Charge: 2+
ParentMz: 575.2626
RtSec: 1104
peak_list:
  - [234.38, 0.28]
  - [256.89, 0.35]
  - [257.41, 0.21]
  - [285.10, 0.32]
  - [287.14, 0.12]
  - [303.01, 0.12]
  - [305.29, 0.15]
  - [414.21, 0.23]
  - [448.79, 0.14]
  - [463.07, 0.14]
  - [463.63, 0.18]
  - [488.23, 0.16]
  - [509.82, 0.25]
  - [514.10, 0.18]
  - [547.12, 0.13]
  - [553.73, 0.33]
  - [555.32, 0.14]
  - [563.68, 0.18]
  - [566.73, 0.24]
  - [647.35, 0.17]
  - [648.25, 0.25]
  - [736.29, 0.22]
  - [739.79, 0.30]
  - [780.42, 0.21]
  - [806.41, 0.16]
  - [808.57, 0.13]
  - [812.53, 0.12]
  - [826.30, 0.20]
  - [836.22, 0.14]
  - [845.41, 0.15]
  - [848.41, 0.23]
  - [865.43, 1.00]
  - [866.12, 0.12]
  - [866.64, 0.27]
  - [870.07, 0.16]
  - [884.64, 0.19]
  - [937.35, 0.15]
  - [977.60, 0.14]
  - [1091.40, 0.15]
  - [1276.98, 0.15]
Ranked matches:
1. HFEASESGASK	0.95
Chemical formula: C48H72N14O19; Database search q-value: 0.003; Observed mass: 1148.511 Da
Peak labels: y2 at 234.38, a2 at 256.89, b2 at 285.10, y3 at 305.29, b3 at 414.21, y7-H2O at 647.35, y7-NH3 at 648.25, y8 at 736.29, b8 at 845.41, y9-NH3 at 848.41, y9 at 865.43

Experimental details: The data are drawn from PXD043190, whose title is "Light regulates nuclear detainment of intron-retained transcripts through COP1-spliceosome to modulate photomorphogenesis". Organism: Arabidopsis thaliana. Sample details: genotype: DCS5 overexpression (YFP tag); treatment: immunoprecipitation bait DCS5 (YFP tag). Protease used: trypsin. Spectra were acquired by HCD fragmentation; the instrument was Orbitrap Fusion. Fragment masses are of low resolution, good to about 0.5 m/z.